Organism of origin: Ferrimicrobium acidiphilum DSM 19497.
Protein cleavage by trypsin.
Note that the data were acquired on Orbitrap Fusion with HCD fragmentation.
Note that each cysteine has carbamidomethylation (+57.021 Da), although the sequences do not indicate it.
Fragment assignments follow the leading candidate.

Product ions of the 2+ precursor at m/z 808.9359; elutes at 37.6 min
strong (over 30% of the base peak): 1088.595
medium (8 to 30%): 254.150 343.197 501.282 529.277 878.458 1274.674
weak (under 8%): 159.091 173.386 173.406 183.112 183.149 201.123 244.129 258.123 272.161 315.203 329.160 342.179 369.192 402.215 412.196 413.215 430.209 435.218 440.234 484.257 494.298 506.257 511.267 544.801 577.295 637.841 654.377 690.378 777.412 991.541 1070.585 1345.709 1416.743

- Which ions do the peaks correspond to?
  159.091  imm W
183.112  b2-H2O
201.123  b2
244.129  internal-TAA
254.150  b3-H2O
258.123  internal-AW
272.161  b3
315.203  a4
329.160  internal-AAW
343.197  b4
430.209  internal-TAAW
435.218  y5
501.282  a5
506.257  y6
511.267  b5-H2O
529.277  b5
544.801  y12 2+
577.295  y7
637.841  y13 2+
690.378  y8
777.412  y9
878.458  y10
991.541  y11
1070.585  y12-H2O
1088.595  y12
1274.674  y13
1345.709  y14
1416.743  y15

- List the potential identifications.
  VTAAWPITSIAAGSSGK, 0.99

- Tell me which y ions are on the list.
  y5, y6, y7, y8, y9, y10, y11, y12, y13, y14 and y15.

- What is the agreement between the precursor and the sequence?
  The deviation from the calculated m/z of 808.9358 is +0.2 ppm.

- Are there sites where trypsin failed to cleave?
  Zero missed sites.

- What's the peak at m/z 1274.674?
  Ion y13 is the peak at m/z 1274.674: the last 13 residues (WPITSIAAGSSGK), charge 1+.